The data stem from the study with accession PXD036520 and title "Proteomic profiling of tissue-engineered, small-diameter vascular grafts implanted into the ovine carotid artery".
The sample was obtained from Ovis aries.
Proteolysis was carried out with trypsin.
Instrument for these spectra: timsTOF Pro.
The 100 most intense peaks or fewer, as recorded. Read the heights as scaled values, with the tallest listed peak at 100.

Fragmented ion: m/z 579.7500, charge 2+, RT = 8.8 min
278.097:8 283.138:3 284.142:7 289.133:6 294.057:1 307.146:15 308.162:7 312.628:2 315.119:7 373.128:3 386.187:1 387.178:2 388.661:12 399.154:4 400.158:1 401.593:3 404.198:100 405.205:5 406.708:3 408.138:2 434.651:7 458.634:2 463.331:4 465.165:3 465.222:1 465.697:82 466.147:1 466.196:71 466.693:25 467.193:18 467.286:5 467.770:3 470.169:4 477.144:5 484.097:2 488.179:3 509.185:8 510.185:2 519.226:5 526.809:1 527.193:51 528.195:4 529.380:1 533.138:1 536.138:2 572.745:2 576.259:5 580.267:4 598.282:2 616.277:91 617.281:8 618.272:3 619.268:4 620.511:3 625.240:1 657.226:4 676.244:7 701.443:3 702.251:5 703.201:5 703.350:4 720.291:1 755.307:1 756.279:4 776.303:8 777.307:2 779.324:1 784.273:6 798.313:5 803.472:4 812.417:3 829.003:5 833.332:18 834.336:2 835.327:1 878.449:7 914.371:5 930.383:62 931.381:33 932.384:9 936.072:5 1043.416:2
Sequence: VEPGC(cam)PDPC(cam)K (prob. 0.99)
Chemical formula: C47H75N13O17S2
Calculated monoisotopic mass: 1157.4845 Da
Error: +0.8 ppm
Share of listed intensity explained: 76%
Bond coverage: 7 of 9
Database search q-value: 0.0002
Measured neutral mass: 1157.485 Da
Residues whose order the peaks leave open: V1-E2, C9-K10
Marked peaks:
289.133,y2-H2O
307.146,y2
308.162,b3-H2O
386.187,y3-H2O
387.178,y3-NH3
388.661,y6++
404.198,y3
405.205,y3 13C
465.697,y8++
466.196,y8++ 13C
466.693,y8++ 13C2
467.193,y8++ 13C3
470.169,internal C(cam)PDP
519.226,y4
527.193,internal PGC(cam)PD
528.195,internal PGC(cam)PD 13C
616.277,y5
617.281,y5 13C
755.307,b7
776.303,y6
777.307,y6 13C
833.332,y7
834.336,y7 13C
930.383,y8
931.381,y8 13C
932.384,y8 13C2